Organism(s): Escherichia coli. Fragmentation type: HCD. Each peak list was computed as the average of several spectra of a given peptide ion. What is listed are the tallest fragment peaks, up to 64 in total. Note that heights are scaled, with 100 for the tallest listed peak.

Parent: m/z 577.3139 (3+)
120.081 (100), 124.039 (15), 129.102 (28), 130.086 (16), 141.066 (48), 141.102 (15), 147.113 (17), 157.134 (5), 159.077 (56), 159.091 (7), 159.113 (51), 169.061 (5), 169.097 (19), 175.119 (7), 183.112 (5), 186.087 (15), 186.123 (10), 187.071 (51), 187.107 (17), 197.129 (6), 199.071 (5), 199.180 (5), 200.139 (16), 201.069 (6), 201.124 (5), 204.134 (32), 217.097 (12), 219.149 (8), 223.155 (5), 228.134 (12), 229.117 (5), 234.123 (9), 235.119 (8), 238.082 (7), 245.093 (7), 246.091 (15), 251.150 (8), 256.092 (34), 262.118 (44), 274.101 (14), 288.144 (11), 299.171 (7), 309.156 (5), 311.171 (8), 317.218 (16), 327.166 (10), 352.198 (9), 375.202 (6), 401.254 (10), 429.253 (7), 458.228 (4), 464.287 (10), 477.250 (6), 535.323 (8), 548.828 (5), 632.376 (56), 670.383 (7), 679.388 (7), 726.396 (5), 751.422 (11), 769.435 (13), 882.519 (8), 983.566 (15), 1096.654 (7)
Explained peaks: 147.113 -> y1 | 204.134 -> y2 | 317.218 -> y3 | 159.113 -> y3++ | 464.287 -> y4 | 535.323 -> y5 | 632.376 -> y6 | 769.435 -> y7 | 882.519 -> y8 | 983.566 -> y9 | 1096.654 -> y10 | 548.828 -> y10++ | 679.388 -> y12++ | 187.071 -> b2 | 274.101 -> b3 | 129.102 -> y1-H2O | 130.086 -> y1-NH3 | 186.123 -> y2-H2O | 187.107 -> y2-NH3 | 670.383 -> y12-H2O++ | 169.061 -> b2-H2O | 256.092 -> b3-H2O | 159.077 -> a2 | 141.102 -> int. PA-CO | 169.097 -> int. PA | 200.139 -> int. NL-CO | 223.155 -> int. LH-CO | 228.134 -> int. NL | 234.123 -> int. FN-CO | 235.119 -> int. HP | 251.150 -> int. LH | 262.118 -> int. FN | 352.198 -> int. TLH | 375.202 -> int. FNL | 429.253 -> int. PAFL | 120.081 -> F immonium
Match: GESVFNLTLHPAFLGK 99%
Mods: none
Formula: C81H124N20O22
Share of listed intensity explained: 74%
Order not fixed by the main ion series: G1-E2, F5-N6